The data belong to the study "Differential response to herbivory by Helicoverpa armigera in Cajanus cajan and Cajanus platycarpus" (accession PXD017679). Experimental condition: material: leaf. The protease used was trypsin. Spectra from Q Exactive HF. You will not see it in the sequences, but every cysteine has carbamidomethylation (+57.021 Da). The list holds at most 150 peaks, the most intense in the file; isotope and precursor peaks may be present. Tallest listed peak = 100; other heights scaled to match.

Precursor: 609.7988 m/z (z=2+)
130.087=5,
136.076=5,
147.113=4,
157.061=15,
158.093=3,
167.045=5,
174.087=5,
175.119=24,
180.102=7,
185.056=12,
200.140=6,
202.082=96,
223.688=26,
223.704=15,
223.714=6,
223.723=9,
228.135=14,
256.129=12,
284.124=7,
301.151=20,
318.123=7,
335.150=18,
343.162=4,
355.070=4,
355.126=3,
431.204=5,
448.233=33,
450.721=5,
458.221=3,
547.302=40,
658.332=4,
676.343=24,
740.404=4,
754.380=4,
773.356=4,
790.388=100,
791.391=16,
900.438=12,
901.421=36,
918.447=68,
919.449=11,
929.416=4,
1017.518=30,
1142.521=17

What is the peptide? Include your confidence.
1) SNVQNEVLCR (99%)

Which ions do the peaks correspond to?
* 158.09 = y1-17
* 174.09 = a2
* 175.12 = y1
* 185.06 = b2-17
* 200.14 = int. VQ-28
* 202.08 = b2
* 228.14 = int. VQ
* 284.12 = b3-17
* 301.15 = b3
* 318.12 = y2-17
* 335.15 = y2
* 343.16 = int. NEV
* 431.20 = y3-17
* 448.23 = y3
* 450.72 = y7-18(2+)
* 547.30 = y4
* 658.33 = y5-18
* 676.34 = y5
* 773.36 = y6-17
* 790.39 = y6
* 791.39 = y6 isotope
* 900.44 = y7-18
* 901.42 = y7-17
* 918.45 = y7
* 919.45 = y7 isotope
* 1017.52 = y8

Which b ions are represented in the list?
b2 and b3.

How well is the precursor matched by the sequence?
Theoretical m/z 609.7984; mass error +0.6 ppm.